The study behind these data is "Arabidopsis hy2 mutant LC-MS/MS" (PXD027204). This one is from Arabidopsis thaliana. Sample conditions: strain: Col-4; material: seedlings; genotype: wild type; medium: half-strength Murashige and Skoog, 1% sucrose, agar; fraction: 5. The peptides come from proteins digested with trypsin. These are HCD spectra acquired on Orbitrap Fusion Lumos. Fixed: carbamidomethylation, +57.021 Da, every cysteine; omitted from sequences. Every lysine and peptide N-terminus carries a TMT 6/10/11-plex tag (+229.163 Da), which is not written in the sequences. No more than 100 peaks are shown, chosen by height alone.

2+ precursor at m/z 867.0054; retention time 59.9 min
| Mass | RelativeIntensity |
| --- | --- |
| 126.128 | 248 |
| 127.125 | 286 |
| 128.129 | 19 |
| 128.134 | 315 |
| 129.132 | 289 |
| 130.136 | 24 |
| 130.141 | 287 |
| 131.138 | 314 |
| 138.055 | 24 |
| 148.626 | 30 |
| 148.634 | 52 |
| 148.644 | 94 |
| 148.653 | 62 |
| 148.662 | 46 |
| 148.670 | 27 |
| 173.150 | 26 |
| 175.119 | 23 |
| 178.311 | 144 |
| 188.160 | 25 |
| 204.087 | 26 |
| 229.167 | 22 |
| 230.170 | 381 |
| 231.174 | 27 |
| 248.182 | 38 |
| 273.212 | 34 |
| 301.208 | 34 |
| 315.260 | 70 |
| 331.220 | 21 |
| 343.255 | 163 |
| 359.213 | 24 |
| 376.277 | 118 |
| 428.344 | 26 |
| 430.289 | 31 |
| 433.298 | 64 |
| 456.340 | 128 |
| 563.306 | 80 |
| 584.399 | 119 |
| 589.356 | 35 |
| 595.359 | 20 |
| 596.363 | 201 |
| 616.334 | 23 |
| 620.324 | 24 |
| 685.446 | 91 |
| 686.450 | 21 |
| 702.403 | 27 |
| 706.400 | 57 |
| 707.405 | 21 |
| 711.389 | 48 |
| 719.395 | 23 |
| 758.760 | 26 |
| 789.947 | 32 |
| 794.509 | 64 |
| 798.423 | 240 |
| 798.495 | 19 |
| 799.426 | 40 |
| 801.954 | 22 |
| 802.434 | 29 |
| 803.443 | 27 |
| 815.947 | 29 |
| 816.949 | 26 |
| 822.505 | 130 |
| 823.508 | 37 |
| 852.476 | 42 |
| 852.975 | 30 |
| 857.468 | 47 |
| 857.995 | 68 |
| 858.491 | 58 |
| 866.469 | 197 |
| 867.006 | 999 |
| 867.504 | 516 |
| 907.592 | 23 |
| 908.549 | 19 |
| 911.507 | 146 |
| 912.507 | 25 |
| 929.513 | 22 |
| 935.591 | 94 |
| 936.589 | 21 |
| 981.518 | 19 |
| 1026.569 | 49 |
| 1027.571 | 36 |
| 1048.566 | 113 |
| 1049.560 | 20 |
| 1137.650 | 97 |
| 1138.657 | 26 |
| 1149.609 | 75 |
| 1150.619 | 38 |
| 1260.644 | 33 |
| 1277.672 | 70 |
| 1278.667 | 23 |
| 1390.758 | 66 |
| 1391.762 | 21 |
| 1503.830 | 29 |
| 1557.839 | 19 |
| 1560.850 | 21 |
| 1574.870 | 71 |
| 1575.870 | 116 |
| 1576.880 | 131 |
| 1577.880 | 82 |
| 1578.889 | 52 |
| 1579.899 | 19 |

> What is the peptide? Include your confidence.
LIQTHISDYGK
Probability correct: 99%
Could also be: none

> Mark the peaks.
867.01 is p 2+, 867.50 is p 2+ isotope, 230.17 is cleaved tag, 128.13 is tag reporter, 131.14 is tag reporter, 129.13 is tag reporter, 130.14 is tag reporter, 127.13 is tag reporter, 126.13 is tag reporter, 798.42 is y(5), 596.36 is y(3), 343.26 is b(1), 911.51 is y(6), 822.51 is b(5), 456.34 is b(2), 584.40 is b(3), 376.28 is y(1), 1048.57 is y(7), 1137.65 is b(8), 935.59 is b(6), 685.45 is b(4), 1149.61 is y(8), 315.26 is a(1), 1277.67 is y(9), 858.00 is p-H2O 2+, 1390.76 is y(10), 433.30 is y(2), 794.51 is a(5), 858.49 is p-H2O 2+ isotope, 711.39 is y(4), 799.43 is y(5) isotope, 1150.62 is y(8) isotope, 823.51 is b(5) isotope, 1260.64 is y(9)-NH3, 231.17 is cleaved tag isotope, 428.34 is a(2), 1138.66 is b(8) isotope, 912.51 is y(6) isotope, 130.14 is tag reporter, 1278.67 is y(9) isotope, 907.59 is a(6), 936.59 is b(6) isotope, 686.45 is b(4) isotope, 1391.76 is y(10) isotope, 128.13 is tag reporter

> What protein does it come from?
Pre-mRNA-processing factor 19 homolog 1 (PRP19A, Q94BR4), residues 27 to 37; it is shared, with other genes numbering 3.

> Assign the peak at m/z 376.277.
The peak at m/z 376.277 belongs to y(1), i.e. the last residue (K), charge 1+.

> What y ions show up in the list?
y1, y2, y3, y4, y5, y6, y7, y8, y9 and y10.